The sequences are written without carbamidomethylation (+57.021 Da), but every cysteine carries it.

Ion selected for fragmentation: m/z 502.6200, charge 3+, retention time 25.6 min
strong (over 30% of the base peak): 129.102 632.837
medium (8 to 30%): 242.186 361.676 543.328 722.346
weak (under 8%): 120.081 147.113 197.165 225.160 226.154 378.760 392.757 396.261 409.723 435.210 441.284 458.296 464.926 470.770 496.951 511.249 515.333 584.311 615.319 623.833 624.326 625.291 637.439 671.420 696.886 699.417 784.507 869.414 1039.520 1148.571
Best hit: LKPKGLFPNSNYK, probability 99%
Mods: none
Molecular formula: C71H112N18O18
Cleavages seen: 9 of 12
Precursor neutral mass: 1504.838 Da
Residues whose order the peaks leave open: G5-L6, S10-Y12
Peak assignments:
147.113 → y1
511.249 → y4
625.291 → y5
722.346 → y6
361.676 → y6 2+
869.414 → y7
435.210 → y7 2+
1039.520 → y9
584.311 → y10 2+
632.837 → y11 2+
696.886 → y12 2+
464.926 → y12 3+
242.186 → b2
637.439 → b6
784.507 → b7
392.757 → b7 2+
441.284 → b8 2+
129.102 → y1-H2O
623.833 → y11-H2O 2+
624.326 → y11-NH3 2+
225.160 → b2-NH3
226.154 → int KP
396.261 → int PKGL
543.328 → int PKGLF
120.081 → Imm-F

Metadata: The sample: run type: standard. Fragmentation | HCD. Source: synthetic peptides.